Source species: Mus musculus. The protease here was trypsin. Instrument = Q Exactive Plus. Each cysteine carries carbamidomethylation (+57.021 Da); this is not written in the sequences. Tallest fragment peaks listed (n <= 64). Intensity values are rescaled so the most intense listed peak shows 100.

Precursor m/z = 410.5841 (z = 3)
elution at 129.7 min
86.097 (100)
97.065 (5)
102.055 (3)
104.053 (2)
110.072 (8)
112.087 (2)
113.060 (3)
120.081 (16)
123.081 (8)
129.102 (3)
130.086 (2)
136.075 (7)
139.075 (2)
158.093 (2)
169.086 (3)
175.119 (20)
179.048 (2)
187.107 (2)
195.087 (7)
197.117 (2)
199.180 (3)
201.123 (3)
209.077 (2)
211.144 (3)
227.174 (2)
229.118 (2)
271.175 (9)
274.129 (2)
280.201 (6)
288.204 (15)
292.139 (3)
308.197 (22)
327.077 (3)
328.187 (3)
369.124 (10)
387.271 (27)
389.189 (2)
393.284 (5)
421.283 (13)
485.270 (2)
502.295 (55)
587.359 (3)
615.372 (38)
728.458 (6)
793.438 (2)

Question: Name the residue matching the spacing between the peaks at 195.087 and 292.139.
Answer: The gap is 97.052, which matches proline (P), residue mass 97.053.

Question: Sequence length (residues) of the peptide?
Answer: The peptide has 11 residues.

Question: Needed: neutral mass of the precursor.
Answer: From (m/z − 1.00728) × 3 we get 1228.730 Da.

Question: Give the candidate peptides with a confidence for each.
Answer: GHPPLLLDVLR (secure, 99%)

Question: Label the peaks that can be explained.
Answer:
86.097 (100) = imm. L/I
97.065 (5) = ?
102.055 (3) = ?
104.053 (2) = ?
110.072 (8) = imm. H
112.087 (2) = imm. R-NH3
113.060 (3) = ?
120.081 (16) = ?
123.081 (8) = ?
129.102 (3) = ?
130.086 (2) = ?
136.075 (7) = ?
139.075 (2) = ?
158.093 (2) = y1-NH3
169.086 (3) = ?
175.119 (20) = y1
179.048 (2) = ?
187.107 (2) = ?
195.087 (7) = b2
197.117 (2) = ?
199.180 (3) = int(LL-CO)
201.123 (3) = int(LD-CO)
209.077 (2) = ?
211.144 (3) = int(PL)
227.174 (2) = int(LL)
229.118 (2) = int(LD)
271.175 (9) = y2-NH3
274.129 (2) = b3-H2O
280.201 (6) = ?
288.204 (15) = y2
292.139 (3) = b3
308.197 (22) = y5²⁺
327.077 (3) = ?
328.187 (3) = int(LDV)
369.124 (10) = ?
387.271 (27) = y3
389.189 (2) = b4
393.284 (5) = ?
421.283 (13) = y7²⁺
485.270 (2) = y4-NH3
502.295 (55) = y4
587.359 (3) = ?
615.372 (38) = b6
728.458 (6) = b7
793.438 (2) = ?

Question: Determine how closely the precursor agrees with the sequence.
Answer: The calculated m/z is 410.5837, so the error is +1.0 ppm.